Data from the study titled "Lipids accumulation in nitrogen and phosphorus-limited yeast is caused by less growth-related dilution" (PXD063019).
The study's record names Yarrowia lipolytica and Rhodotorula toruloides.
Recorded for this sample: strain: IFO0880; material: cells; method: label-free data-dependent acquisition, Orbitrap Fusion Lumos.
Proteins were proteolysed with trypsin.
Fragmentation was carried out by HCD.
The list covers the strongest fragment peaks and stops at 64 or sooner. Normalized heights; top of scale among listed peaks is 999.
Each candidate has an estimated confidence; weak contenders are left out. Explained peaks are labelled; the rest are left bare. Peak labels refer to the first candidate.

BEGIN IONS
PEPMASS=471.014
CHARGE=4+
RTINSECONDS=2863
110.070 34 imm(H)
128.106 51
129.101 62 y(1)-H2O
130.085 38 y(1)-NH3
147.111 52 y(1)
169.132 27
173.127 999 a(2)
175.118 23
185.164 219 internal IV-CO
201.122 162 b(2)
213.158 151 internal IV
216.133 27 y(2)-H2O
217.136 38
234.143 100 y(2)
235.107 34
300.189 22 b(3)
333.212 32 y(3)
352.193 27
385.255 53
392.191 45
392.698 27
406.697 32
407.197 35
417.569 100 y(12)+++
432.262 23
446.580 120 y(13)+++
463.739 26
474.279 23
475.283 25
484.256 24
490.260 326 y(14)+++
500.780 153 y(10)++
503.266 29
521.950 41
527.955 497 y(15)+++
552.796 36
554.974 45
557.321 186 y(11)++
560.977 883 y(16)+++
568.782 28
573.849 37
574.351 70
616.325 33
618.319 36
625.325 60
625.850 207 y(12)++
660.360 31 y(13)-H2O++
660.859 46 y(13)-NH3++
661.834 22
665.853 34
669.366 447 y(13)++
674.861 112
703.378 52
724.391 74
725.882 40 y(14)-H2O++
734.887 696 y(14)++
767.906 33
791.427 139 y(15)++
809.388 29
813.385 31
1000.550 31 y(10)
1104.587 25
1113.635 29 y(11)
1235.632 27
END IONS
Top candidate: SIVLMSHLGRPNGSVVSK
Chance of being right: 99%
Mods: none
Monoisotopic mass: 1880.0302 Da
Source protein: Phosphoglycerate kinase (FGENESH: predicted gene_8.31, A0A061BI85)
Location: 60-77
Order taken from the database: S1-I2, G9-V15